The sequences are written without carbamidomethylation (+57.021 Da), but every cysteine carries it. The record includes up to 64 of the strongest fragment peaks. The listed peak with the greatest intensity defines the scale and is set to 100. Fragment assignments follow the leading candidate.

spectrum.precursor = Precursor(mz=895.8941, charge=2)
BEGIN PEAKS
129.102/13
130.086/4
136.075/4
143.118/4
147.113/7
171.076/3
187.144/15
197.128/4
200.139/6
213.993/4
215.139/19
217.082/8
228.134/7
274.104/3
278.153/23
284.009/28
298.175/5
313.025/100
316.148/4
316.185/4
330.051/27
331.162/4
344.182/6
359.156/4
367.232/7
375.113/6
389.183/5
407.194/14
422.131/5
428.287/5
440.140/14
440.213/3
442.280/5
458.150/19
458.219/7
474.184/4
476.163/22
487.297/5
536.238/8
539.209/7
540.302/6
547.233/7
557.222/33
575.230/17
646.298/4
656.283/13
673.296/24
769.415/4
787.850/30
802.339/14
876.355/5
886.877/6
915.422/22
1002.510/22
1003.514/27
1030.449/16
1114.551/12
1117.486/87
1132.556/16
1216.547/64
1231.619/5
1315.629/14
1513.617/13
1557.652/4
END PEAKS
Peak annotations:
147.11,y(1) +K
278.15,y(2) +M
407.19,y(3) +E
536.24,y(4) +E
673.30,y(5) +H
802.34,y(6) +E
915.42,y(7) +L
1030.45,y(8) +D
1117.49,y(9) +S
1216.55,y(10) +V
1315.63,y(11) +V
787.85,y(14)++ +GSD
217.08,b(2) +TD
274.10,b(3) +G
476.16,b(5) +SD
575.23,b(6) +V
876.36,b(9) +VSD
1513.62,b(14)
129.10,y(1)-H2O
130.09,y(1)-NH3
389.18,y(3)-H2O
1557.65,y(14)-NH3
458.15,b(5)-H2O
557.22,b(6)-H2O
656.28,b(7)-H2O
547.23,a(6)
886.88,prec-H2O++
316.15,internal SDL
359.16,internal GSDV
375.11,internal DGSD
Possible sequences: {"TDGSDVVSDLEHEEMK": 0.99}
Elemental formula: C72H115N19O32S
Monoisotopic mass: 1789.7676 Da
Precursor error: +3.4 ppm
Cleavages seen: 13 of 15
Protein: Cilia- and flagella-associated protein 36 (CFAP36, Q96G28)
Taxon: Homo sapiens
Observed mass: 1789.774 Da

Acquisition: Sample species: Homo sapiens. Frag. method: HCD.